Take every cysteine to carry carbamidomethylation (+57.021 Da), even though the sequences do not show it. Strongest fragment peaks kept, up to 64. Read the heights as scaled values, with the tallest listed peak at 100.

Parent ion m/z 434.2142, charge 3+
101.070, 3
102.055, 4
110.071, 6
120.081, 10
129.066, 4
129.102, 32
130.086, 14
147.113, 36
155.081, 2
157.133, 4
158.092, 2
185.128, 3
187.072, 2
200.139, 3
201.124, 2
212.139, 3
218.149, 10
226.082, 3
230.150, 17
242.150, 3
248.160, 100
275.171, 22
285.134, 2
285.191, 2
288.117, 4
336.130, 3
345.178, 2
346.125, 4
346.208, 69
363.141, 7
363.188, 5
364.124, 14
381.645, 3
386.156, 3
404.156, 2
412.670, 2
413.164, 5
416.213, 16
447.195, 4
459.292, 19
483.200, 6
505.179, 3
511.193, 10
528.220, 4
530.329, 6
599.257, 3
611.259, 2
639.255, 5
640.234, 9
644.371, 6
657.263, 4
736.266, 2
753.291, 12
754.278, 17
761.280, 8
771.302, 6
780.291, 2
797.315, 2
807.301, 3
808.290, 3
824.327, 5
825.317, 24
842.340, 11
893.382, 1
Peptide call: QDHFENAIAGAK
Estimated confidence: 99%
Alternatives: none
Elemental formula: C56H85N17O19
Calculated monoisotopic mass: 1299.6208 Da
Matched intensity: 69%
Cleavages seen: 8 of 11
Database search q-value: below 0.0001
Peak labels:
101.070 → a1
102.055 → Imm-E
110.071 → Imm-H
120.081 → Imm-F
129.066 → internal AG
129.102 → y1-H2O
130.086 → y1-NH3
147.113 → y1
157.133 → internal AI-CO
185.128 → internal AI
200.139 → y2-H2O
201.124 → y2-NH3
218.149 → y2
226.082 → b2-H2O
230.150 → y5 2+
242.150 → internal IAG
275.171 → y3
285.134 → internal HF
346.208 → y4
363.141 → b3-H2O
364.124 → b3-NH3
386.156 → b6 2+
412.670 → b7-H2O 2+
413.164 → b7-NH3 2+
459.292 → y5
511.193 → b4-NH3
528.220 → b4
530.329 → y6
639.255 → b5-H2O
640.234 → b5-NH3
644.371 → y7
657.263 → b5
753.291 → b6-H2O
754.278 → b6-NH3
771.302 → b6
824.327 → b7-H2O
825.317 → b7-NH3
842.340 → b7

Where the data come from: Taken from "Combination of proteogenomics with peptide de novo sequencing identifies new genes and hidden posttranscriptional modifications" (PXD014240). Derived from Sordaria macrospora. Protease used: trypsin.